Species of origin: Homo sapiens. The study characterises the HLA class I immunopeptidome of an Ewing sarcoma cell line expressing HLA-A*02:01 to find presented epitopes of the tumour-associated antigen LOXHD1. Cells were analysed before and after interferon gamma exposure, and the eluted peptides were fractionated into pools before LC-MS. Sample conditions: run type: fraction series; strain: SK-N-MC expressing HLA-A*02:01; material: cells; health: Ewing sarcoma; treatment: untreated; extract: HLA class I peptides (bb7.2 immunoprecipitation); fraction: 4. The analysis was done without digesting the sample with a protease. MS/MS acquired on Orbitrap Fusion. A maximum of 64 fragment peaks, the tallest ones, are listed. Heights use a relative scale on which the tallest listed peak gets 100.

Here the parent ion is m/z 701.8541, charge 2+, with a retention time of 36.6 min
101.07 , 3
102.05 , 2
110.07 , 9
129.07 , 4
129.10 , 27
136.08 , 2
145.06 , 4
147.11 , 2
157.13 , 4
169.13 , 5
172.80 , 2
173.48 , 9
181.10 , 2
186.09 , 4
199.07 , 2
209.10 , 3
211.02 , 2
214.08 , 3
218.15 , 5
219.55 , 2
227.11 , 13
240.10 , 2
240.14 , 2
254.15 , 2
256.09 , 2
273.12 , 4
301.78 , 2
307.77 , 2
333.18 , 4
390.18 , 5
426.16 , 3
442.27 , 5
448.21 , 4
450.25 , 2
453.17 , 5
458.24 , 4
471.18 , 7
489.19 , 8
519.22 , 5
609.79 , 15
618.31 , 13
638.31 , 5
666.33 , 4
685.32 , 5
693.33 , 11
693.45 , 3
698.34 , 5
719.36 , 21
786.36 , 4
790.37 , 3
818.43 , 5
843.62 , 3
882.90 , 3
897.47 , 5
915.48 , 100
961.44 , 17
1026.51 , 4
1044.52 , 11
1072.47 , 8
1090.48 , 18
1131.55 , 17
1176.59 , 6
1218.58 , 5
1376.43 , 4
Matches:
#1 ALKEGGGSLAEYHA (0.99)
Mods: none | Share of listed intensity explained: 28% | Source protein: Apolipoprotein A-I (APOA1, P15497) | Location: 203-216 | Neutral mass: 1401.694 Da
Fragment annotation:
ion	m/z
y2	227.11
y3	390.18
y4	519.22
y7	790.37
y10	961.44
y11	1090.48
y12	1218.58
y12^2	609.79
y13^2	666.33
b4	442.27
b12	1176.59
y2-H2O	209.10
y11-H2O	1072.47
a2	157.13
parent-NH3^2	693.33
immonium E	102.05
immonium H	110.07
immonium Y	136.08